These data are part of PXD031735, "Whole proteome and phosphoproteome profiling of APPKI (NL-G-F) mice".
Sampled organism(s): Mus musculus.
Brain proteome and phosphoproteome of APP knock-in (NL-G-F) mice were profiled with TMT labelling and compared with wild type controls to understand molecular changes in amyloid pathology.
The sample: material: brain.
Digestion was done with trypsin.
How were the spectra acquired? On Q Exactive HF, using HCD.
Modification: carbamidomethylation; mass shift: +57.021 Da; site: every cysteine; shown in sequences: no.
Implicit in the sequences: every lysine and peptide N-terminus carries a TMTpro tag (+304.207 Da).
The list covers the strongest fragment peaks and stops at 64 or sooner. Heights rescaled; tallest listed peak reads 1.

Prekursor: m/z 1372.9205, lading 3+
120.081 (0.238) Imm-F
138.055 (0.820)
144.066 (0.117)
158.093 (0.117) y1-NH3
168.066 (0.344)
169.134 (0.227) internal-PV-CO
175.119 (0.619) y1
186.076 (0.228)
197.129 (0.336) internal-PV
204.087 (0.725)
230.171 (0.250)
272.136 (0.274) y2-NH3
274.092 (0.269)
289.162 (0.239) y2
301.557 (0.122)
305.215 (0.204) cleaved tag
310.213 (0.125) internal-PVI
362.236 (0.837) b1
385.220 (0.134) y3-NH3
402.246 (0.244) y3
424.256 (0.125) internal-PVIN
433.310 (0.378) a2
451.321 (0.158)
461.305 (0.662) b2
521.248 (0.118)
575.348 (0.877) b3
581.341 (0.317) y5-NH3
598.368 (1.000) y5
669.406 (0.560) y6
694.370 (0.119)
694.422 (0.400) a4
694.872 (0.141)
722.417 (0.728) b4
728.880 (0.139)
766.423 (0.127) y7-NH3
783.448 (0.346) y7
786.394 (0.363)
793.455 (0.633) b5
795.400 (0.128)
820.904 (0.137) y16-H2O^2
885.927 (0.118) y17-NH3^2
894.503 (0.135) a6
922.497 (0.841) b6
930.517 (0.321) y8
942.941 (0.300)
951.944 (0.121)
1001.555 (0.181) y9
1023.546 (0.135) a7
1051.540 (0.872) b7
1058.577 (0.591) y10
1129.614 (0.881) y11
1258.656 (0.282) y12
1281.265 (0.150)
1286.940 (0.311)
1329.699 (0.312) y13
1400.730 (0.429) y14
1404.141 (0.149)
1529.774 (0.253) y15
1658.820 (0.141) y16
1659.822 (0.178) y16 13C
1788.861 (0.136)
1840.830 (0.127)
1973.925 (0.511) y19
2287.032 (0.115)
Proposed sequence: GVNFAEEPM[+15.9949]RS[+79.9663]DS[+79.9663]ENGEEEEAAEAGAFNAPVINR
Posterior probability: 0.99
Modifications: oxidation on M9, phosphorylation on S11 and phosphorylation on S13 | Calculated monoisotopic mass: 4115.7418 Da | Error: -0.5 ppm | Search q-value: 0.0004 | From protein: cAMP-dependent protein kinase type II-beta regulatory subunit (Prkar2b, P31324) | Species: Mus musculus | Precursor neutral mass: 4115.740 Da